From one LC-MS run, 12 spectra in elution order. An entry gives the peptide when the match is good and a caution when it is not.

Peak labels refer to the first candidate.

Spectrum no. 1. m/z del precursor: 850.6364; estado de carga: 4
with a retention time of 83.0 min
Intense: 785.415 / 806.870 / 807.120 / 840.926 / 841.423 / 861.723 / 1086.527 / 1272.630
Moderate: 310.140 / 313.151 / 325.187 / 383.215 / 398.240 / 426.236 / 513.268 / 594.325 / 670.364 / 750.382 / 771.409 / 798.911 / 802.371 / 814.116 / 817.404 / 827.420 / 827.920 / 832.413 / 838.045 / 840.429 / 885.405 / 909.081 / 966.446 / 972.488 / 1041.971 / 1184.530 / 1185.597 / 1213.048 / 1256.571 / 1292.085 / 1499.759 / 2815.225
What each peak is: [(1041.971, "y20 2+"), (1184.530, "y23 2+ +GEV"), (1213.048, "y24 2+ +G"), (1256.571, "y25 2+ +S"), (838.045, "y25 3+"), (1292.085, "y26 2+ +A"), (861.723, "y26 3+"), (885.405, "y27 3+ +A"), (909.081, "y28 3+ +A"), (966.446, "y30 3+ +TA"), (806.870, "y33 4+ +PTE"), (832.413, "y8-NH3"), (807.120, "y33 4+ 13C")]
Putative peptide: SSPTETAAAASGGEVDIKTEDSSGDGETKDGTEAK isolated at M+1
How sure: possible

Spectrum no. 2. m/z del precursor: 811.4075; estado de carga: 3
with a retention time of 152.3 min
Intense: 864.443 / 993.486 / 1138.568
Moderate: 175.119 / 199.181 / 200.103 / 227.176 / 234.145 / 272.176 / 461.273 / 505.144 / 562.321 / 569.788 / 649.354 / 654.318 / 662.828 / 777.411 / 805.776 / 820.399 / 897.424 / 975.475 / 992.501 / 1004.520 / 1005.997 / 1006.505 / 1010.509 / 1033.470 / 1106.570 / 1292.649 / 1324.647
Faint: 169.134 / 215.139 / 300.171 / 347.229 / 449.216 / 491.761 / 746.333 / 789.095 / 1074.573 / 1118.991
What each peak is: [(234.145, "y2 +SK"), (347.229, "y3 +I"), (461.273, "y4 +N"), (562.321, "y5 +T"), (649.354, "y6 +S"), (777.411, "y7 +Q"), (864.443, "y8 +S"), (993.486, "y9 +E"), (1106.570, "y10 +I"), (1292.649, "y11 +W"), (227.176, "b2 +IL"), (897.424, "b8"), (449.216, "b8 2+"), (1010.509, "b9 +L"), (1138.568, "b10 +Q"), (569.788, "b10 2+"), (1324.647, "b11 +W"), (662.828, "b11 2+"), (975.475, "y9-H2O"), (992.501, "b9-H2O"), (1074.573, "b10-CH4SO"), (654.318, "b11-NH3 2+"), (199.181, "a2"), (272.176, "internal-WI-CO"), (300.171, "internal-WI")]
Putative peptide: ILNAHM[Oxidation]NSLQWIESQSTNISK isolated at M+2
How sure: probable
Formula: C104H168N30O35S
Theoretical neutral mass: 2429.2009 Da
Matched intensity: 79%
Organism: Drosophila melanogaster

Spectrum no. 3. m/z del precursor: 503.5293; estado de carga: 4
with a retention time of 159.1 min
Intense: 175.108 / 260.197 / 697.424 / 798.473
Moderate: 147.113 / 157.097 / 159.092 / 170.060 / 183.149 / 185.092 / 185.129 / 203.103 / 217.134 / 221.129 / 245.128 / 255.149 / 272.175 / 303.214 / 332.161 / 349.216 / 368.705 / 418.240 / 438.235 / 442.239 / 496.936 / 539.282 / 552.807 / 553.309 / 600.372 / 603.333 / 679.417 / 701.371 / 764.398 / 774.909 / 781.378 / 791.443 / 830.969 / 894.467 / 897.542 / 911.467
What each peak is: [(147.113, "y1 +K"), (260.197, "y2 +L"), (600.372, "y5 +PKD"), (697.424, "y6 +P"), (349.216, "y6 2+"), (798.473, "y7 +T"), (897.542, "y8 +V"), (830.969, "y14 2+"), (603.333, "y15 3+ +F"), (203.103, "b2 +TT"), (679.417, "y6-H2O"), (185.092, "b2-H2O"), (332.161, "b3-H2O"), (175.108, "a2"), (217.134, "internal-FP-CO"), (245.128, "internal-FP"), (438.235, "internal-PPKD"), (764.398, "internal-PFKDYI")]
Putative peptide: TTFPFKDYIVTPPKDLK isolated at M+1
How sure: confident
Formula: C97H148N20O26
Theoretical neutral mass: 2009.0874 Da
Matched intensity: 59%
Organism: Drosophila melanogaster

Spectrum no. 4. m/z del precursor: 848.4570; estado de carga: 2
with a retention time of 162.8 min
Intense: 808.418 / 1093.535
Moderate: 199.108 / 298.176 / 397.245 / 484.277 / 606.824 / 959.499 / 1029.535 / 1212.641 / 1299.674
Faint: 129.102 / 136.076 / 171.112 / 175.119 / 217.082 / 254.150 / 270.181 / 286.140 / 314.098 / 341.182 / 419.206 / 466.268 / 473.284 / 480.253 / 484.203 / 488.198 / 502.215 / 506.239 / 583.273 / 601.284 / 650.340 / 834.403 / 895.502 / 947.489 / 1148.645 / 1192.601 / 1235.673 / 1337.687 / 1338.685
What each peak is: [(175.119, "y1 +R"), (473.284, "y4 +ALN"), (959.499, "y8"), (480.253, "y8 2+"), (1212.641, "y11 +PGV"), (606.824, "y11 2+"), (1299.674, "y12 +S"), (650.340, "y12 2+"), (199.108, "b2 +[Acetyl]-VG"), (298.176, "b3 +V"), (397.245, "b4 +V"), (484.277, "b5 +S"), (895.502, "y8-CH4SO"), (1148.645, "y11-CH4SO"), (1235.673, "y12-CH4SO"), (466.268, "b5-H2O"), (171.112, "a2"), (270.181, "a3"), (254.150, "internal-PGV"), (341.182, "internal-VSPG")]
Putative peptide: [Acetyl]-VGVVSPGVPM[Oxidation]EIALNR
How sure: possible

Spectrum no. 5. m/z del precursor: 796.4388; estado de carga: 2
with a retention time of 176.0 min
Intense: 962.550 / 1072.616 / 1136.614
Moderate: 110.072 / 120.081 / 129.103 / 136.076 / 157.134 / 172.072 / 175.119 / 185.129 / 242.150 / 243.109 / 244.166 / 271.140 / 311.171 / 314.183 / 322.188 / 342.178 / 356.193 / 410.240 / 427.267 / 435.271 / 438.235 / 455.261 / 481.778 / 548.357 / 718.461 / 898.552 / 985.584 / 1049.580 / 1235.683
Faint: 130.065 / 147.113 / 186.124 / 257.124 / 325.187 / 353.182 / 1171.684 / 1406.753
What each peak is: [(175.119, "y1 +R"), (322.188, "y2 +F"), (435.271, "y3 +L"), (548.357, "y4 +L"), (718.461, "y6 +GI"), (962.550, "y8 +PM[Oxidation]"), (481.778, "y8 2+"), (1049.580, "y9 +S"), (1136.614, "y10 +S"), (1235.683, "y11 +V"), (1406.753, "y13 +GN"), (185.129, "b2 +LA"), (242.150, "b3 +G"), (356.193, "b4 +N"), (455.261, "b5 +V"), (898.552, "y8-CH4SO"), (985.584, "y9-CH4SO"), (1072.616, "y10-CH4SO"), (1171.684, "y11-CH4SO"), (438.235, "b5-NH3"), (157.134, "a2"), (427.267, "a5"), (172.072, "internal-GN"), (243.109, "internal-AGN"), (271.140, "internal-GNV"), (342.178, "internal-AGNV"), (120.081, "imm. F")]
Putative peptide: LAGNVSSPM[Oxidation]GILLFR isolated at M+1
How sure: confident
Formula: C71H119N19O20S
Theoretical neutral mass: 1589.8599 Da
Matched intensity: 79%
Organism: Drosophila melanogaster

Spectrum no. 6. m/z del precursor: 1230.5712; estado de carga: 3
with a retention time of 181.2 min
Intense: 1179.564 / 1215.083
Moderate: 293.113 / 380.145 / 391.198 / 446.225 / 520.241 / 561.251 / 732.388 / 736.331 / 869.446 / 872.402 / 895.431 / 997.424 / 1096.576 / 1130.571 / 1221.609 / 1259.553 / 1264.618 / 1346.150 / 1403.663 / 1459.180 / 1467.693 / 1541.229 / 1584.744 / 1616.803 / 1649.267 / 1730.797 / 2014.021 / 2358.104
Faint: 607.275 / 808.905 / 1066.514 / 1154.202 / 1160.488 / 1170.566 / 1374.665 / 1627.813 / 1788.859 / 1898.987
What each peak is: [(732.388, "y7"), (869.446, "y8 +H"), (1096.576, "y11 +AGV"), (1374.665, "y13 +YD"), (1616.803, "y15 +NK"), (808.905, "y15 2+"), (1788.859, "y17 +GD"), (1066.514, "y20 2+ +TLE"), (2358.104, "y22 +PE"), (1179.564, "y22 2+"), (1215.083, "y23 2+ +A"), (1264.618, "y24 2+ +V"), (1346.150, "y25 2+ +Y"), (1403.663, "y26 2+ +D"), (1467.693, "y27 2+ +Q"), (1541.229, "y28 2+ +F"), (1584.744, "y29 2+ +S"), (1649.267, "y30 2+ +E"), (1730.797, "y31 2+ +Y"), (1154.202, "y31 3+"), (391.198, "b3 +NIY"), (520.241, "b4 +E"), (607.275, "b5 +S"), (997.424, "b8 +FQD"), (1160.488, "b9 +Y"), (1259.553, "b10 +V"), (1170.566, "y22-H2O 2+"), (1459.180, "y27-NH3 2+"), (736.331, "b6-H2O"), (293.113, "internal-YE"), (380.145, "internal-YES")]
Putative peptide: NIYESFQDYVAPETLEGDNKYDAGVHGLQEASK isolated at M+2
How sure: confident
Formula: C162H239N41O58
Theoretical neutral mass: 3686.7013 Da
Matched intensity: 84%
Organism: Drosophila melanogaster

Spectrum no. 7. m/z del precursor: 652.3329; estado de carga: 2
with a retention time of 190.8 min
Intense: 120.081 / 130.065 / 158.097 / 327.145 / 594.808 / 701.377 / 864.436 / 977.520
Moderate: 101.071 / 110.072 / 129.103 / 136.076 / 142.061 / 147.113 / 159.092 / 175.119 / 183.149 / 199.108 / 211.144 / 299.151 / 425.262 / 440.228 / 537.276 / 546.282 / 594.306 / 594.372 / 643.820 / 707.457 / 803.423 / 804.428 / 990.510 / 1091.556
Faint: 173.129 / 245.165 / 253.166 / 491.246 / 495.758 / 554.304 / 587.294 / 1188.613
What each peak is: [(175.119, "y1 +R"), (425.262, "y3 +HL"), (554.304, "y4 +E"), (701.377, "y5 +F"), (864.436, "y6 +Y"), (977.520, "y7 +L"), (327.145, "b2 +[Delta:H(2)C(2)]-NW"), (440.228, "b3 +L"), (537.276, "y4-NH3"), (299.151, "a2"), (643.820, "precursor-NH3 2+"), (110.072, "imm. H"), (120.081, "imm. F"), (136.076, "imm. Y"), (159.092, "imm. W")]
Putative peptide: [Delta:H(2)C(2)]-NWLYFEHLR
How sure: likely

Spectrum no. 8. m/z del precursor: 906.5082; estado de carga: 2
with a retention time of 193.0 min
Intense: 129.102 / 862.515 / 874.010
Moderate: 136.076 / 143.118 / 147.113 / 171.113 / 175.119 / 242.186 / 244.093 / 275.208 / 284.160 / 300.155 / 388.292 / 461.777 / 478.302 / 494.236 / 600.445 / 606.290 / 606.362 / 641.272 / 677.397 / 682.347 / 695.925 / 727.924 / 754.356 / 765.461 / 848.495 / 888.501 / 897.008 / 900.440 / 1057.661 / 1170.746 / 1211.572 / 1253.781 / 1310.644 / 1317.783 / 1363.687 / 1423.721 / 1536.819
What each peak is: [(147.113, "y1 +K"), (275.208, "y2 +K"), (388.292, "y3 +L"), (600.445, "y5 +VL"), (1057.661, "y10"), (1170.746, "y11 +I"), (1317.783, "y12 +M[Oxidation]"), (727.924, "y13 2+ +H"), (848.495, "y16 2+ +GAL"), (244.093, "b3 +DGA"), (494.236, "b5 +LH"), (641.272, "b6 +M[Oxidation]"), (754.356, "b7 +I"), (1211.572, "b12"), (606.290, "b12 2+"), (1310.644, "b13 +V"), (1423.721, "b14 +L"), (1536.819, "b15 +L"), (129.102, "y1-H2O"), (1253.781, "y12-CH4SO"), (695.925, "y13-CH4SO 2+"), (874.010, "precursor-CH4SO 2+"), (897.008, "precursor-H2O 2+"), (143.118, "internal-IG-CO"), (171.113, "internal-IG"), (242.186, "internal-LK"), (300.155, "internal-LAD")]
Putative peptide: DGALHM[Oxidation]IGTLADVLLKK isolated at M+1
How sure: confident
Formula: C80H139N21O24S
Theoretical neutral mass: 1810.0023 Da
Matched intensity: 74%
Organism: Drosophila melanogaster

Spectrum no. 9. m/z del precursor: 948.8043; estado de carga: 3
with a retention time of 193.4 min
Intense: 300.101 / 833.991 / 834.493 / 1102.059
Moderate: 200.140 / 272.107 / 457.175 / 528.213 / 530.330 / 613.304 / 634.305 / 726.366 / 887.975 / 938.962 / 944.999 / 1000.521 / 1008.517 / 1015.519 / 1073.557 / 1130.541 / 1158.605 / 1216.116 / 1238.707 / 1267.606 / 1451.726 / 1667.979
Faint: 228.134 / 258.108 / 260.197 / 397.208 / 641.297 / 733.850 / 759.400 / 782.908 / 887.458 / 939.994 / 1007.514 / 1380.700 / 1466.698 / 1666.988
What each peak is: [(260.197, "y2 +LK"), (530.330, "y5 +GNV"), (759.400, "y8 +GGN[Deamidated]"), (887.458, "y10 +GA"), (1015.519, "y11 +Q"), (1130.541, "y12 +D"), (1267.606, "y13 +H"), (634.305, "y13 2+"), (1380.700, "y14 +I"), (1451.726, "y15 +A"), (726.366, "y15 2+"), (782.908, "y16 2+ +L"), (887.975, "y18 2+ +PI"), (944.999, "y19 2+ +N"), (1073.557, "y21 2+ +EQ"), (1102.059, "y22 2+ +G"), (1158.605, "y23 2+ +L"), (1216.116, "y24 2+ +D"), (300.101, "b2 +AC[Nethylmaleimide]"), (528.213, "b4 +LD"), (641.297, "b5 +L"), (1000.521, "y20-NH3 2+"), (272.107, "a2"), (613.304, "a5"), (258.108, "internal-EQ"), (457.175, "internal-C[Nethylmaleimide]LD")]
Putative peptide: AC[Nethylmaleimide]LDLGEQNPILAIHDQGAGGN[Deamidated]GNVLK isolated at M+1
How sure: probable
Formula: C121H195N35O42S
Theoretical neutral mass: 2842.3920 Da
Matched intensity: 63%
Organism: Drosophila melanogaster

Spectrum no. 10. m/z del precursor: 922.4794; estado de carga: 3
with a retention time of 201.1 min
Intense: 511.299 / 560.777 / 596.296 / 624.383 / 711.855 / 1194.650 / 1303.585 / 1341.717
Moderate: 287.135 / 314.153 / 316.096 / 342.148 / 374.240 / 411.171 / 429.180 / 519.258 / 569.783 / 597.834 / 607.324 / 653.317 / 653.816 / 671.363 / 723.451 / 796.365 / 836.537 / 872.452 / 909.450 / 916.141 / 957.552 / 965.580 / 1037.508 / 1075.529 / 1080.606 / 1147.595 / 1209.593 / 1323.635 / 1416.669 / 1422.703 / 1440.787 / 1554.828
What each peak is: [(374.240, "y3 +QVK"), (511.299, "y4 +H"), (624.383, "y5 +L"), (723.451, "y6 +V"), (836.537, "y7 +L"), (965.580, "y8 +E"), (1080.606, "y9 +D"), (1194.650, "y10 +N"), (597.834, "y10 2+"), (1341.717, "y11 +F"), (671.363, "y11 2+"), (1440.787, "y12 +V"), (1554.828, "y13 +N"), (1147.595, "y20 2+"), (342.148, "b2 +C[Nethylmaleimide]I"), (796.365, "b6"), (909.450, "b7 +L"), (1037.508, "b8 +Q"), (519.258, "b8 2+"), (569.783, "b9 2+ +T"), (1209.593, "b10 +A"), (1323.635, "b11 +N"), (1422.703, "b12 +V"), (711.855, "b12 2+"), (560.777, "b9-H2O 2+"), (596.296, "b10-H2O 2+"), (653.317, "b11-H2O 2+"), (314.153, "a2"), (916.141, "precursor-NH3 3+"), (287.135, "internal-TAN"), (653.816, "b11-H2O 2+ 13C")]
Putative peptide: C[Nethylmaleimide]IKPNDLQTANVFNDELVLHQVK isolated at M+2
How sure: confident
Formula: C122H195N33O38S
Theoretical neutral mass: 2762.4062 Da
Matched intensity: 84%

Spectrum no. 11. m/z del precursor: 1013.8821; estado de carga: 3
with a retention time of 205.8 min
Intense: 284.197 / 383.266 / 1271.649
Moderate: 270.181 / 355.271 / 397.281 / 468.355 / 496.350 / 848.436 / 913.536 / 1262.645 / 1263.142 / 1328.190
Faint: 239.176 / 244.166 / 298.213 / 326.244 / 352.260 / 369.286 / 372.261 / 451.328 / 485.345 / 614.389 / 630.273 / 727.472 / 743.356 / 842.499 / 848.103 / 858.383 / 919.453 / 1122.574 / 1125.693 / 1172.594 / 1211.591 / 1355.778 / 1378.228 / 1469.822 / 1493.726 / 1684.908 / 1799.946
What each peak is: [(244.166, "y2 +PK"), (372.261, "y3 +K"), (485.345, "y4 +I"), (614.389, "y5 +E"), (727.472, "y6 +L"), (842.499, "y7 +D"), (913.536, "y8 +A"), (1125.693, "y10 +IV"), (1355.778, "y12 +TE"), (1469.822, "y13 +N"), (1684.908, "y15 +NT"), (1799.946, "y16 +D"), (1172.594, "y21 2+"), (1271.649, "y23 2+ +PT"), (1328.190, "y24 2+ +L"), (284.197, "b3 +LAV"), (383.266, "b4 +V"), (496.350, "b5 +L"), (1262.645, "y23-H2O 2+"), (1263.142, "y23-NH3 2+"), (355.271, "a4"), (468.355, "a5"), (270.181, "internal-AVV"), (630.273, "internal-PTTSNE")]
Putative peptide: LAVVLPTTSNEIDNTNTEIVADLEIKPK isolated at M+2
How sure: confident
Formula: C133H225N33O47
Theoretical neutral mass: 3036.6231 Da
Matched intensity: 74%

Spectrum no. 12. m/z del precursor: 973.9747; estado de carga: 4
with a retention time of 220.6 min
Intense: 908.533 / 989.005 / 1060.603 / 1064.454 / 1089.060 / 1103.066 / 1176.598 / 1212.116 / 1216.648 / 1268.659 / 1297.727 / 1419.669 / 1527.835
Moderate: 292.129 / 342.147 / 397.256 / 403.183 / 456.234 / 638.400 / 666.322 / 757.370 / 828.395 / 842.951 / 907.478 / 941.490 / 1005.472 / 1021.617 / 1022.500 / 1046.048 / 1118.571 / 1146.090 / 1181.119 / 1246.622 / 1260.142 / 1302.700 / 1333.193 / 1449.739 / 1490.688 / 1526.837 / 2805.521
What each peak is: [(397.256, "y3 +HLK"), (638.400, "y5 +LQ"), (908.533, "y8 +GNV"), (1021.617, "y9 +L"), (1297.727, "y11 +EF"), (1526.837, "y13 +TQ"), (842.951, "y15 2+ +SA"), (907.478, "y16 2+ +E"), (989.005, "y17 2+ +Y"), (1103.066, "y19 2+ +DL"), (1176.598, "y20 2+ +F"), (1212.116, "y21 2+ +A"), (1268.659, "y22 2+ +I"), (1449.739, "y25 2+ +AYQ"), (403.183, "b4"), (1064.454, "b10"), (1260.142, "y22-NH3 2+"), (292.129, "internal-YQ"), (1527.835, "y13 13C")]
Putative peptide: SSVETN[Deamidated]NLM[Oxidation]AYQIAFDLYESATQEFLGNVLQHLK isolated at M+2
How sure: possible
Lower-ranked matches: SSVETNN[Deamidated]LM[Oxidation]AYQIAFDLYESATQEFLGNVLQHLK isolated at M+2 - possible
Organism: Drosophila melanogaster

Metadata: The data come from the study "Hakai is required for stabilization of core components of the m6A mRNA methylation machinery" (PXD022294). Source organism: Drosophila melanogaster. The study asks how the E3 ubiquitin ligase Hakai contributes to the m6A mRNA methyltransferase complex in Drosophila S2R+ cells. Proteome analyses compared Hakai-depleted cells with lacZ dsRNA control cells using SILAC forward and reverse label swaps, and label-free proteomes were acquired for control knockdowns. S2R+ cells depleted by dsRNA over 6 days, MG132 for 6 h before RIPA lysis; SILAC heavy/light lysates mixed 1:1, in-gel trypsin digestion, C18 StageTips; LC-MS/MS on Q Exactive Plus, MaxQuant quantification. Experimental condition: strain: S2R+; material: cells; genotype: control knockdown (lacZ dsRNA). Peptides were produced with trypsin as the protease. These are HCD spectra acquired on Q Exactive Plus.